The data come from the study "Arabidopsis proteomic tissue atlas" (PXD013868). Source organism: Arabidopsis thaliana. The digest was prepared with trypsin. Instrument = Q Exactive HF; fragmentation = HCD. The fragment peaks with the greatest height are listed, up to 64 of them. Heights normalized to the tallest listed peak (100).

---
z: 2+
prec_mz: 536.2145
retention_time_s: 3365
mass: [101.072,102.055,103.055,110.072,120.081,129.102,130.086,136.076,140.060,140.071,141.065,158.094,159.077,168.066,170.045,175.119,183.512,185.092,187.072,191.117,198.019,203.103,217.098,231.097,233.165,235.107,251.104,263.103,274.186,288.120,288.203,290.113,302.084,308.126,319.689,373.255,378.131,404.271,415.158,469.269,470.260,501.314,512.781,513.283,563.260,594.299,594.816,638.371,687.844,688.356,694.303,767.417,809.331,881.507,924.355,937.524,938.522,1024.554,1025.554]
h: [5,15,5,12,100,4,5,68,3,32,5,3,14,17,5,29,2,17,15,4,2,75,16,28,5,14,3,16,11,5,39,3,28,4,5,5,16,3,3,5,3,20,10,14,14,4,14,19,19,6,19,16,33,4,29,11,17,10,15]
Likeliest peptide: FDDMC(cam)DLR
Confidence: confident, 99%
Modified residues: carbamidomethylation on C5
Backbone bonds with an ion: 6 of 7
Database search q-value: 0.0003
Order taken from the database: C5-D6
Peak assignments: 120.081 immonium F; 158.094 y1-NH3; 175.119 y1; 235.107 a2; 263.103 b2; 288.203 y2; 378.131 b3; 563.260 y4; 694.303 y5; 809.331 y6; 924.355 y7